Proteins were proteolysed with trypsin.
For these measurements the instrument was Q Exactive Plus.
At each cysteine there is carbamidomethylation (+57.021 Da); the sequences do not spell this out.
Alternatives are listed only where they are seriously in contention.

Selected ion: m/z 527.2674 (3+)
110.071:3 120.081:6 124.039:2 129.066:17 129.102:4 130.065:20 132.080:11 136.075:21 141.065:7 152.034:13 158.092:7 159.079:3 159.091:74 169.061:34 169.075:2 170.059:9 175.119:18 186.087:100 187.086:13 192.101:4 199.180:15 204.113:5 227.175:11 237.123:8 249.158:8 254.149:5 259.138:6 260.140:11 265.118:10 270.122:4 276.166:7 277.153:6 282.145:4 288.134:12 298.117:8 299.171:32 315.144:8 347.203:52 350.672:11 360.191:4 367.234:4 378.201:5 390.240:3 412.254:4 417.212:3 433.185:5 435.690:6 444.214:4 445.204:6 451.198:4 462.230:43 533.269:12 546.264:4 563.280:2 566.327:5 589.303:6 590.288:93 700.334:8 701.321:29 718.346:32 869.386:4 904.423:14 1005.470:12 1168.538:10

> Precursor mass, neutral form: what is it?
The calculation (m/z − 1.00728) × 3 returns 1578.780 Da.

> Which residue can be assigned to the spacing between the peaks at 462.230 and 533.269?
It works out to 71.039, which fits alanine (A) (residue mass 71.037).

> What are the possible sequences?
1) GQIIYTWQGAN[Deamidated]ATR (99%)

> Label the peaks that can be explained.
internal GA = 129.07, immonium Y = 136.08, a(2)+ = 158.09, immonium W = 159.09, b(2)-NH3+ = 169.06, y(1)+ = 175.12, b(2)+ = 186.09, internal II-CO = 199.18, internal II = 227.18, internal YT-CO = 237.12, internal IY-CO = 249.16, y(2)-NH3+ = 259.14, internal TW-CO = 260.14, internal YT = 265.12, internal TW-H2O = 270.12, y(2)+ = 276.17, internal IY = 277.15, b(3)-NH3+ = 282.15, internal TW = 288.13, b(3)+ = 299.17, internal WQ = 315.14, y(3)+ = 347.20, y(7)-H2O++ = 350.67, internal IYT-H2O = 360.19, internal IYT = 378.20, internal IIY = 390.24, b(4)+ = 412.25, internal YTW-H2O = 433.19, y(4)-H2O+ = 444.21, y(4)-NH3+ = 445.20, internal YTW = 451.20, y(4)+ = 462.23, y(5)+ = 533.27, y(6)+ = 590.29, y(7)-H2O+ = 700.33, y(7)-NH3+ = 701.32, y(7)+ = 718.35, y(8)+ = 904.42, y(9)+ = 1005.47, y(10)+ = 1168.54

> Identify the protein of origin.
Scinderin (Scin, Q60604), residues 434 to 447.

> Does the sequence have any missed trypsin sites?
There are none.

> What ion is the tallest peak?
The ion b(2)+ accounts for m/z 186.087: the first 2 residues (GQ), charge 1+.